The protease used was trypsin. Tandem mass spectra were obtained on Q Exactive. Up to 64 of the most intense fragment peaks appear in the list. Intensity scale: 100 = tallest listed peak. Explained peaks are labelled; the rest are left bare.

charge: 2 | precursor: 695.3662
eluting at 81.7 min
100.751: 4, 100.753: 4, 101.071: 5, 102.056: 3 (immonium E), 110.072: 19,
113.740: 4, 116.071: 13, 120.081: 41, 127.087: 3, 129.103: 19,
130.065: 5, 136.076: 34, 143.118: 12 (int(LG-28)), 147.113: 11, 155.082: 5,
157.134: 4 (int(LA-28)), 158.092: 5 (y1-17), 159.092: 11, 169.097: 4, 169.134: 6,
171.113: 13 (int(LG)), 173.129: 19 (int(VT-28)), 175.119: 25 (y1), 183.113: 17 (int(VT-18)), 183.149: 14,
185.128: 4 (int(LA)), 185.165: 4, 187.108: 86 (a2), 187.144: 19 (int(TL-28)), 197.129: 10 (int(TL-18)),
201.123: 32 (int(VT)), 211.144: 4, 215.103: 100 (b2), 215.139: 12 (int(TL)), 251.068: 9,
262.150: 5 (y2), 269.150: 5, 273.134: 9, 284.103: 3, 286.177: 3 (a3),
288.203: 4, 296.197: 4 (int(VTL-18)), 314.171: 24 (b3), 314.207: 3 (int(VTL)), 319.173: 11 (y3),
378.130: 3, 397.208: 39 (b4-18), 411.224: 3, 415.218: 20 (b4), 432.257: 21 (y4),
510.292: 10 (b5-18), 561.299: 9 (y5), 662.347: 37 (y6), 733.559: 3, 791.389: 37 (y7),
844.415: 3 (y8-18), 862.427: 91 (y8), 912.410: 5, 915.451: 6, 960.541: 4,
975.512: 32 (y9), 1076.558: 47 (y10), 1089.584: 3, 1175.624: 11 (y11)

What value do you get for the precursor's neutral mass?
1388.718 Da; that is (m/z − 1.00728) times 2.

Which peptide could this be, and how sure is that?
DVVTLAETELGSR [0.99]

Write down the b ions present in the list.
b2, b3 and b4.

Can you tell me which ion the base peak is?
The peak at m/z 215.103 belongs to b2, i.e. the first 2 residues (DV), charge 1+.

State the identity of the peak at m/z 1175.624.
The ion y11 accounts for m/z 1175.624: the last 11 residues (VTLAETELGSR), charge 1+.

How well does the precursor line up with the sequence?
Against the calculated m/z of 695.3646, the error is +2.2 ppm.